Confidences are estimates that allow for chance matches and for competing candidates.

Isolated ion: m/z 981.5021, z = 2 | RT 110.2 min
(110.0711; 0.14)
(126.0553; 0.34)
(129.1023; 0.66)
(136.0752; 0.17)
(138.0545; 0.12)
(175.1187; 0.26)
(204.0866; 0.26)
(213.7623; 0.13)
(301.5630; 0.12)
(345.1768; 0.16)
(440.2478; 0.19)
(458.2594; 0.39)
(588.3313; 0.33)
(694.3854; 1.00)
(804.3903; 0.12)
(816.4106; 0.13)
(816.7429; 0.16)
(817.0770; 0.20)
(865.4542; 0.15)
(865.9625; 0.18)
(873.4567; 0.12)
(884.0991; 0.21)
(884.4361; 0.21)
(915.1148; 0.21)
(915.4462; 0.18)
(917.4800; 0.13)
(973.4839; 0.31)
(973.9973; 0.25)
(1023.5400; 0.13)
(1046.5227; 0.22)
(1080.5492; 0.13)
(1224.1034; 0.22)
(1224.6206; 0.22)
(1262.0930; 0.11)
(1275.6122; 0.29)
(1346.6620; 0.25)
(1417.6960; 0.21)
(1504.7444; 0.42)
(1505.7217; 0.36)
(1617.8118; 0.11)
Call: TDKISAATQEITDWVQR (confidence 99%)
Monoisotopic mass: 1960.9854 Da
Matched intensity: 34%
Bonds covered: 11 of 16
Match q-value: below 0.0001
Source protein: Sorting nexin-2 (DPMN_100729, A0A9D4LGF3)
Position in protein: 440-456
Order not fixed by the main ion series: T1-D2, T8-Q9, T12-D13, W14-Q16
Identified fragments: 175.1187: y1, 345.1768: b3, 440.2478: b4-H2O, 458.2594: b4, 588.3313: y4, 804.3903: y6, 873.4567: y15^2, 917.4800: y7, 1046.5227: y8, 1275.6122: y10, 1346.6620: y11, 1417.6960: y12, 1504.7444: y13, 1617.8118: y14

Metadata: Sample from Dreissena rostriformis bugensis. Recorded for this sample: material: digestive gland. The proteins had been digested by trypsin. Measured on Q Exactive HF-X.